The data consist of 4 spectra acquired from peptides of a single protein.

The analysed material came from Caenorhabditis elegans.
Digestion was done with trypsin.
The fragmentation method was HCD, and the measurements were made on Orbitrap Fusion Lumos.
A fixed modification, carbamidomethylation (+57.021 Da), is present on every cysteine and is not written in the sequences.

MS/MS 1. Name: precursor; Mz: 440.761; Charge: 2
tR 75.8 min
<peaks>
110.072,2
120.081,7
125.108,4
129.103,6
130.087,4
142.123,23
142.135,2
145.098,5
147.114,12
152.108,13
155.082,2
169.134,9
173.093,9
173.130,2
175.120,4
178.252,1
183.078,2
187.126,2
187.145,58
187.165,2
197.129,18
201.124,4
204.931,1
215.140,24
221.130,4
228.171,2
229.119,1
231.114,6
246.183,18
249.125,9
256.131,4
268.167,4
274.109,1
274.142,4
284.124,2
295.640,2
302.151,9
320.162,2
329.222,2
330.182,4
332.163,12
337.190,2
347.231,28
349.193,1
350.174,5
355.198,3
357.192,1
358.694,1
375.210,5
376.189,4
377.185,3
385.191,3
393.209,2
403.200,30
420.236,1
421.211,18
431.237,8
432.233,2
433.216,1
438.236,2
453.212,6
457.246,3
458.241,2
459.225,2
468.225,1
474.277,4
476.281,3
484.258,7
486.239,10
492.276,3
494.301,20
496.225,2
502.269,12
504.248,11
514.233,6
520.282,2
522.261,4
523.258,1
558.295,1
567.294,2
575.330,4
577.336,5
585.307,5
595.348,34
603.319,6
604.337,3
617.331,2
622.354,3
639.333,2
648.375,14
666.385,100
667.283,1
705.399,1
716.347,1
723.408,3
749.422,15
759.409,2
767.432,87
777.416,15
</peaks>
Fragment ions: y1 147.114; y2 246.183; y3 347.231; y4 494.301; y5 595.348; y6 666.385; y7 767.432; b2 215.140; y1-H2O 129.103; y1-NH3 130.087; y2-H2O 228.171; y3-H2O 329.222; y5-H2O 577.336; y6-H2O 648.375; y7-H2O 749.422; b2-H2O 197.129; b3-H2O 268.167; b6-H2O 617.331; a2 187.145; int(TA-CO) 145.098; int(TA-H2O) 155.082; int(TA) 173.093; int(TV-CO) 173.130; int(TV) 201.124; int(TF-CO) 221.130; int(TF-H2O) 231.114; int(TF) 249.125; int(TAT-H2O) 256.131; int(TAT) 274.142; int(ATF-H2O) 302.151; int(ATF) 320.162; int(TFT-H2O) 332.163; int(TFT) 350.174; int(TATF) 421.211; immonium F 120.081
Interpretation: LTATFTVK
Estimated confidence: 99%
Other contenders: none in contention

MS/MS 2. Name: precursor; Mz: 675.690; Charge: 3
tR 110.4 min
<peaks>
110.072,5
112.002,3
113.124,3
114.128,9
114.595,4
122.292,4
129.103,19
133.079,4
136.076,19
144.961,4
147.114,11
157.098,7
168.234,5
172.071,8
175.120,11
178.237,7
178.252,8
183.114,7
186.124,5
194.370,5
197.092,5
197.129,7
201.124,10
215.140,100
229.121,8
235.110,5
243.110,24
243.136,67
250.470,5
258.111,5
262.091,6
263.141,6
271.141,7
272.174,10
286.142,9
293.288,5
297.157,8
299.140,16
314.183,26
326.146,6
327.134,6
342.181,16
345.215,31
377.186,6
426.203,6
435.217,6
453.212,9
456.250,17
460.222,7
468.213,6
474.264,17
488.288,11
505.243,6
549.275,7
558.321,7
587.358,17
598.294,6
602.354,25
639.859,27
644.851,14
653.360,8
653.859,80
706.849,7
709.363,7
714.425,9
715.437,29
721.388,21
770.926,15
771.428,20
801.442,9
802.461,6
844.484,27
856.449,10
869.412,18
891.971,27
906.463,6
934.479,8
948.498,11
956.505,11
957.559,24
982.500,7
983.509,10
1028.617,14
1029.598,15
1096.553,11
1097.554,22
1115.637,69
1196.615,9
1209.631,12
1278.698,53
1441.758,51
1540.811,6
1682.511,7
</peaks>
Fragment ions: y1 147.114; y3 345.215; y4 474.264; y5 602.354; y6 715.437; y7 844.484; y8 957.559; y9 1028.617; y10 1115.637; y10++ 558.321; y11 1278.698; y11++ 639.859; y12 1441.758; y12++ 721.388; y13++ 770.926; y15++ 856.449; y16++ 891.971; y17++ 956.505; b2 243.136; y1-H2O 129.103; y4-H2O 456.250; y4-NH3++ 229.121; b5-NH3 468.213; a2 215.140; int(GN) 172.071; int(AGN) 243.110; int(EAG) 258.111; int(VY) 263.141; int(GNV) 271.141; int(YY-CO) 299.140; int(YY) 327.134; int(AGNV) 342.181; int(NVY) 377.186; int(VYY) 426.203; immonium Y 136.076; y13++ M+1 771.428
Interpretation: LEAGNVYYSALEIKEPTK
Estimated confidence: 99%
Other contenders: none in contention

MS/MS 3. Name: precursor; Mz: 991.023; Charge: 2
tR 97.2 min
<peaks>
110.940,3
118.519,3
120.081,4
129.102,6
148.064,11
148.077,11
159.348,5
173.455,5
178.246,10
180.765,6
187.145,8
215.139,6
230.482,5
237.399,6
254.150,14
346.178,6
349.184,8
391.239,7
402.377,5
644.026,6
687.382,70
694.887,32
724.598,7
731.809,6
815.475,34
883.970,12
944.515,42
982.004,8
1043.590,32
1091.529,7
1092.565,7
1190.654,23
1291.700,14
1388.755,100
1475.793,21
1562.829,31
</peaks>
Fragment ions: y3 349.184; y6 687.382; y7 815.475; y8 944.515; y9 1043.590; y10 1190.654; y11 1291.700; y12 1388.755; y12++ 694.887; y13 1475.793; y14 1562.829; y16++ 883.970; b2 215.139; b3-H2O 254.150; a2 187.145; p-H2O++ 982.004; int(PTF) 346.178; immonium F 120.081
Interpretation: LTGFSSPTFVEKPQISSR
Estimated confidence: 99%
Other contenders: none in contention

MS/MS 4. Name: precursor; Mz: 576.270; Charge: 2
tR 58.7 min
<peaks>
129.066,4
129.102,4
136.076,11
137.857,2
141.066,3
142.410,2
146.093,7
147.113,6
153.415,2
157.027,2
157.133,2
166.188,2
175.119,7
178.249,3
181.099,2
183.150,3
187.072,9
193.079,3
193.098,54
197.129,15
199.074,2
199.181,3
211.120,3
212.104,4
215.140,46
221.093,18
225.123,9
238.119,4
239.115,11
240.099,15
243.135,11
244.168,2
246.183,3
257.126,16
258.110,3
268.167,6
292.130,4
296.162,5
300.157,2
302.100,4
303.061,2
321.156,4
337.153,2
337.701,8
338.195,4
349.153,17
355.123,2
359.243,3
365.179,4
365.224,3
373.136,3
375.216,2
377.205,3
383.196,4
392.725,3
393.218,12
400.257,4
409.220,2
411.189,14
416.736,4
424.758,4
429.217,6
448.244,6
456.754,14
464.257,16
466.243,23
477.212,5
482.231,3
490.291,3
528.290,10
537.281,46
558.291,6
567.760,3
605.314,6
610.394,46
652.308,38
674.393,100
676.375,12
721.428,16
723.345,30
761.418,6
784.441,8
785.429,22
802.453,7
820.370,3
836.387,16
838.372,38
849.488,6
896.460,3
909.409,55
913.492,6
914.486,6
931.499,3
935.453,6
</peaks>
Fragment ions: y1 175.119; y3 409.220; y4 466.243; y5 537.281; y6 652.308; y7 723.345; y8 838.372; y9 909.409; b2 243.135; y2-NH3 321.156; b2-H2O 225.123; b3-H2O 296.162; b4-H2O 411.189; b5-H2O 482.231; a2 215.140; p-NH3++ 567.760; int(ADA) 258.110; int(GAY) 292.130; int(LAD) 300.157; int(DAD) 302.100; int(ADAD) 373.136; immonium Y 136.076
Interpretation: ELADADAGAYR
Estimated confidence: 99%
Other contenders: none in contention
Probable second peptide in the scan: GYQQPIAM[+15.9949]VK, charge 2, m/z 575.80; its peaks: y1 147.113; b2 221.093; y2 246.183; b3 349.153; y3 393.218; y4 464.257; b4 477.212; y6 674.393; y7 802.453

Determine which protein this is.
Disorganized muscle protein 1 (dim-1, Q18066).

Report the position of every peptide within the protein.
ELADADAGAYR (388-398), LTGFSSPTFVEKPQISSR (416-433), LEAGNVYYSALEIKEPTK (479-496), LTATFTVK (514-521).

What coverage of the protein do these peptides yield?
9% of the sequence (55 out of 640 residues).